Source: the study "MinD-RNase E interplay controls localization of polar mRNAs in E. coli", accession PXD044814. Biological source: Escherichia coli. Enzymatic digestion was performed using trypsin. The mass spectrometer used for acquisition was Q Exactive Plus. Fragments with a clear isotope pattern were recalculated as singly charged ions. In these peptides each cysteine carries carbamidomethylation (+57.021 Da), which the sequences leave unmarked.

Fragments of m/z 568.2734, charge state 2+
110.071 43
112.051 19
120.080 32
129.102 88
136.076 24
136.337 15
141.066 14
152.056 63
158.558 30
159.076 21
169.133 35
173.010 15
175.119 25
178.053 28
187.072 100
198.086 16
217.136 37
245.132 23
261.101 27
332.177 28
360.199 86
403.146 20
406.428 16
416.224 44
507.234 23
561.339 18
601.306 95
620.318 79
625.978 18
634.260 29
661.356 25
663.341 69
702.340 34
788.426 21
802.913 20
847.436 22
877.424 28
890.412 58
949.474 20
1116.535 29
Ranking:
- ADTDILM[Oxidation]GQR (0.99)
PTMs: oxidation on M7 | Theoretical neutral mass: 1134.5339 Da | Error: -1.5 ppm | Cleavages seen: 6 of 9 | Source protein: Protein YhjJ (yhjJ, P37648) | Location: 392-401 | Residues whose order the peaks leave open: A1-D2, T3-D4, G8-Q9
Ions assigned:
mz,ion
159.08,a2
175.12,y1
187.07,b2
360.20,y3
403.15,b4
507.23,y4
620.32,y5
949.47,y8